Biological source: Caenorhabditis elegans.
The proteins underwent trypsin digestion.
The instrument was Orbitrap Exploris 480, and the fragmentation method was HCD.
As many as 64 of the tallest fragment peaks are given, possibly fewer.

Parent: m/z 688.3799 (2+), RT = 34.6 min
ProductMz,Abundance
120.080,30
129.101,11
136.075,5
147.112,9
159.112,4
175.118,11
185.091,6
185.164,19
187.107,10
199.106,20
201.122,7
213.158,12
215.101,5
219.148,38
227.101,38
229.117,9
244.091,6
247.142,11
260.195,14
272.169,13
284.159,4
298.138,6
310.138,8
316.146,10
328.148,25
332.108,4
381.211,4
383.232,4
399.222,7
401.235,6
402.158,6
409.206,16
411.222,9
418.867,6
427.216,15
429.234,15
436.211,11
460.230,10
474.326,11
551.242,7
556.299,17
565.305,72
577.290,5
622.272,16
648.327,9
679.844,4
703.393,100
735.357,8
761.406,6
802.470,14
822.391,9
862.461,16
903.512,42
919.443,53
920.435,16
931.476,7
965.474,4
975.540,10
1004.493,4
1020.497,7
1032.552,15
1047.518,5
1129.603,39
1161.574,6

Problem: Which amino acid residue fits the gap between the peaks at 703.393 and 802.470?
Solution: Subtraction gives 99.077, which matches the residue mass of valine (V) (99.068).

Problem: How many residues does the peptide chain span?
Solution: Residues: 13.

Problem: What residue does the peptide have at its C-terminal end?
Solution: Lysine, K.

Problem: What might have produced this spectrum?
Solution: FVPETVPASSTLK
Confidence: 0.99

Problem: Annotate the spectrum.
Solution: y7 703.393, y11++ 565.305, y9 903.512, y11 1129.603, a2 219.148, PE internal 227.101, imm(F) 120.080, PET internal 328.148, PE-CO internal 199.106, y11-H2O++ 556.299, y10 1032.552, VPET internal 427.216, y2 260.195, y8 802.470, b2 247.142, y1-H2O 129.101, y1 147.112, PET-H2O internal 310.138, TV internal 201.122

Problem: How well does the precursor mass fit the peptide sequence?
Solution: m/z calculated: 688.3770. Resulting error: +4.2 ppm.